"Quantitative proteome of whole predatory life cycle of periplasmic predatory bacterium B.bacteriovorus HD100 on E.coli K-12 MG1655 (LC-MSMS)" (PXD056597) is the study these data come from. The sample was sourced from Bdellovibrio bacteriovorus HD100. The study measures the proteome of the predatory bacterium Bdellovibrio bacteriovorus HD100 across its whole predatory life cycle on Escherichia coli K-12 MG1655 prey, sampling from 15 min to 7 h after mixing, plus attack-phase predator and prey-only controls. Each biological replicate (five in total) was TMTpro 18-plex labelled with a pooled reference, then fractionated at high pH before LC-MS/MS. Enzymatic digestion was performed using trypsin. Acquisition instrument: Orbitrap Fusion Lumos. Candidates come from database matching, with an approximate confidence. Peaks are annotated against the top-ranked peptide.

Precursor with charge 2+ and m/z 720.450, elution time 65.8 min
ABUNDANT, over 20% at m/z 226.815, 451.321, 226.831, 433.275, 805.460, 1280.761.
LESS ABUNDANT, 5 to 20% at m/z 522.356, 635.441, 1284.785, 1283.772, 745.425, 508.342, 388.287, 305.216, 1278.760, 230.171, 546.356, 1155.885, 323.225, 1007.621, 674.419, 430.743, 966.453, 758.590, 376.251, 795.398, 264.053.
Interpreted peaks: 451.32: y1 +K(tmtpro), 522.36: y2 +A, 635.44: y3 +L, 1007.62: y6 +LQM, 433.28: b1 +(tmtpro)-Q, 546.36: b2 +L, 674.42: b3 +Q, 805.46: b4 +M, 305.22: tag ion
Best candidate: (tmtpro)-QLQMLAK(tmtpro) [almost certain]
PTMs: a TMTpro tag on the N-terminus and a TMTpro tag on K7 | Chemical formula: C52[13C]14H116N12[15N]4O16S | Intensity explained: 34% | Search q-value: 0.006 | Source protein: Poly A polymerase (Bd1820, Q6MM27) | Residues: 303-309 | Protein's organism: Bdellovibrio bacteriovorus | Observed mass: 1438.885 Da | Residues the ladder does not order: none